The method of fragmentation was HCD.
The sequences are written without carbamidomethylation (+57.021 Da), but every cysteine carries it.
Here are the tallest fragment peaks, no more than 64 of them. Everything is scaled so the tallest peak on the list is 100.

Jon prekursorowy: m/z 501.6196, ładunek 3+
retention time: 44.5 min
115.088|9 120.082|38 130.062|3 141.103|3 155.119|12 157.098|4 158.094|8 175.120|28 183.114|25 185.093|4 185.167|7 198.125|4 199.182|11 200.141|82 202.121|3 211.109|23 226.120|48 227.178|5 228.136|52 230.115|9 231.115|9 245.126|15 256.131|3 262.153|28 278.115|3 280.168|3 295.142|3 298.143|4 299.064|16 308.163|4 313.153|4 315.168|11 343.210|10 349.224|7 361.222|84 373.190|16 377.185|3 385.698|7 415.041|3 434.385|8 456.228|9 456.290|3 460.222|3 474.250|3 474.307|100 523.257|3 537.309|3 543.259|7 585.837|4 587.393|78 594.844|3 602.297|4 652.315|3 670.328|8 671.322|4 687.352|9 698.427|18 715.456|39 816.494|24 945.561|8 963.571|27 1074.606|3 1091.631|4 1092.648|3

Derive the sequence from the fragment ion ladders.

Neutral mass 1501.837 Da (precursor m/z 501.6196, 3+).

From the C-terminus, the y series, with water plus one proton (19.018) as its origin:
y1 175.120: +156.102 = R
y2 262.153: +87.033 = S
y3 361.222: +99.069 = V
y4 474.307: +113.085 = L/I
y5 587.393: +113.086 = L/I
y6 715.456: +128.063 = Q
y7 816.494: +101.038 = T
y8 963.571: +147.077 = F
y9 1091.631: +128.060 = Q
The whole peptide (MH+) lies 411.21 above the last y ion, matching a gap of unknown composition

b-ion series, N-terminus onward, starting at 1.007 (a proton):
b2 228.136: +227.129 = possibly A + R, or L/I + N, or Q + V (order not shown)
b3 315.168: +87.032 = S
b ion 687.352: +372.184 = a gap of unknown composition

Given the precursor mass, the b ion at 315.168 and the y ion at 1091.631 break bonds that are 97.05 apart: P

From these steps alone: (227.129 Da)SPQFTQLLVSR. L = Leu or Ile.

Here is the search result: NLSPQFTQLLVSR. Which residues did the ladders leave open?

227.129: NL, 227.127 by calculation
Its calculated mass is 1501.825 Da, and the precursor gives 1501.837.

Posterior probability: 0.99
What each peak is: 474.31 is y4 | 361.22 is y3 | 200.14 is a2 | 587.39 is y5 | 228.14 is b2 | 226.12 is int PQ | 715.46 is y6 | 120.08 is immonium F | 175.12 is y1 | 262.15 is y2 | 963.57 is y8 | 816.49 is y7 | 211.11 is b2-NH3 | 698.43 is y6-NH3 | 373.19 is int PQF | 245.13 is y2-NH3 | 315.17 is b3 | 199.18 is int LL-CO | 343.21 is y3-H2O | 230.12 is int TQ | 687.35 is b6 | 945.56 is y8-H2O | 158.09 is y1-NH3 | 670.33 is b6-NH3 | 349.22 is y6-H2O++ | 227.18 is int LL | 313.15 is int SPQ | 602.30 is int PQFTQ | 185.09 is int SP | 157.10 is int SP-CO | 1091.63 is y9 | 585.84 is y10-H2O++ | 298.14 is b3-NH3 | 198.13 is int PQ-CO | 377.19 is int QFT | 537.31 is y9-H2O++ | 295.14 is int SPQ-H2O | 594.84 is y10++ | 202.12 is int TQ-CO | 460.22 is int SPQF | 1074.61 is y9-NH3 | 523.26 is b5-NH3